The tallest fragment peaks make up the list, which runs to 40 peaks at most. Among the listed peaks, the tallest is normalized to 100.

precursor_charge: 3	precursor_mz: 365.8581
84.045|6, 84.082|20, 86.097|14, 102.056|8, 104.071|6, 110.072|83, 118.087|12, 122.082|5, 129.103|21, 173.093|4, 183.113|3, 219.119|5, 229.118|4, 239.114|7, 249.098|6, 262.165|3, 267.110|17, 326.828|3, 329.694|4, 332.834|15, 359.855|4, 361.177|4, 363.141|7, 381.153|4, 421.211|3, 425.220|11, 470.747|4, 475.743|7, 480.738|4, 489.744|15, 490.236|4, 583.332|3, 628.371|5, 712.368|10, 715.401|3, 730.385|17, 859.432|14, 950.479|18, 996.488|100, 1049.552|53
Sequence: HENSPRKEV
How sure: secure
Modifications: none
Elemental formula: C45H74N16O16
Matched intensity: 42%
Backbone bonds with an ion: 6 of 8
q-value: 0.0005
Neutral mass: 1094.552 Da
Matched peaks:
118.087,y1 +V
628.371,y5
715.401,y6 +S
267.110,b2 +HE
381.153,b3 +N
361.177,b6++ +SPR
425.220,b7++ +K
489.744,b8++ +E
229.118,y2-H2O
470.747,y8-H2O++
249.098,b2-H2O
363.141,b3-H2O
480.738,b8-H2O++
239.114,a2
359.855,parent-H2O+++
84.045,imm(E-H2O)
84.082,imm(K-NH3)
102.056,imm(E)
110.072,imm(H)

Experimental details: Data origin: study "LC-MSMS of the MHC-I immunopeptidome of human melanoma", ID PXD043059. Species: Homo sapiens. Recorded for this sample: extract: MHC class I immunoprecipitated peptides. Prep note: protease digestion skipped. Run on orbitrap.